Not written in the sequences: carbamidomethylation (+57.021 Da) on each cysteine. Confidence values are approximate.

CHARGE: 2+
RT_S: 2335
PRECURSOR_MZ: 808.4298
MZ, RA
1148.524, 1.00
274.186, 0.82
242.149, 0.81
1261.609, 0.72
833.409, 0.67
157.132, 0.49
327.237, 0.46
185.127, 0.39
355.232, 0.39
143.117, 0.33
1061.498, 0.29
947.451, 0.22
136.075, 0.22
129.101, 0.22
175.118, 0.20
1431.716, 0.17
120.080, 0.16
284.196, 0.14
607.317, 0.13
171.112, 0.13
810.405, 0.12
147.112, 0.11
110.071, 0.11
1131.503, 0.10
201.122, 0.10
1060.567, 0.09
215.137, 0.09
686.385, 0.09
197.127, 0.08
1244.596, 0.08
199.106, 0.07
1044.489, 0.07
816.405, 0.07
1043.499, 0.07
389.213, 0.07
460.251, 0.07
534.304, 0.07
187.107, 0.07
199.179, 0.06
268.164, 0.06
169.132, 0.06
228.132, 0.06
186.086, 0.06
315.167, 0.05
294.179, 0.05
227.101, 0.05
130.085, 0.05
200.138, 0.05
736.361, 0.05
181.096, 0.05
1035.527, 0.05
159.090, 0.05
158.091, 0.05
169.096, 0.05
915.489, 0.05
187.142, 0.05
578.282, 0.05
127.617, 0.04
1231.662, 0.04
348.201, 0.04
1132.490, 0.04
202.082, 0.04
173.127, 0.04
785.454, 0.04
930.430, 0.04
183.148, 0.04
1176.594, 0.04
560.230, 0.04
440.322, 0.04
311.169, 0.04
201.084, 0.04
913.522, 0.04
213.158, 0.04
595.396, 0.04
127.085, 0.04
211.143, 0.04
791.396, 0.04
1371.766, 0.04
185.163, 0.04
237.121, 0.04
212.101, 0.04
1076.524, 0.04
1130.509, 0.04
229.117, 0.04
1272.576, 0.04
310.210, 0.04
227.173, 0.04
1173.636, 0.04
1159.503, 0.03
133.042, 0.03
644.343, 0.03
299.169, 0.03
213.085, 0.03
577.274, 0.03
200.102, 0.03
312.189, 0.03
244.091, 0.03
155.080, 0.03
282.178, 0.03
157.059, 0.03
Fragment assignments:
175.118  y1
274.186  y2
389.213  y3
460.251  y4
607.317  y5
736.361  y6
833.409  y7
947.451  y8
1061.498  y9
1148.524  y10
1261.609  y11
1431.716  y13
185.127  b2
242.149  b3
355.232  b4
158.091  y1-NH3
930.430  y8-NH3
1130.509  y10-H2O
1131.503  y10-NH3
157.132  a2
327.237  a4
143.117  internal IG-CO
171.112  internal IG
173.127  internal IS-CO
199.106  internal PE-CO
199.179  internal II-CO
201.122  internal IS
202.082  internal SN
212.101  internal NP
227.101  internal PE
227.173  internal II
284.196  internal IGI
315.167  internal ISN
560.230  internal PEFAD
120.080  imm(F)
Assignment: AIGIISNNPEFADVR
ID confidence: 0.99
Formula: C71H114N20O23 | Calculated monoisotopic mass: 1614.8366 Da | Intensity explained: 70% | Backbone bonds with an ion: 13 of 14 | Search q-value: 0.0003 | Precursor neutral mass: 1614.845 Da | Residues whose order the peaks leave open: A1-I2

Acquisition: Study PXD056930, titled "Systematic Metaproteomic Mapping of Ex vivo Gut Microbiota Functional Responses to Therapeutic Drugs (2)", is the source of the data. Conditions of this sample: organism: human gut metagenome; material: feces (ex vivo cultured gut microbiota). Proteins were digested with trypsin. Acquisition: HCD on Orbitrap Exploris 480.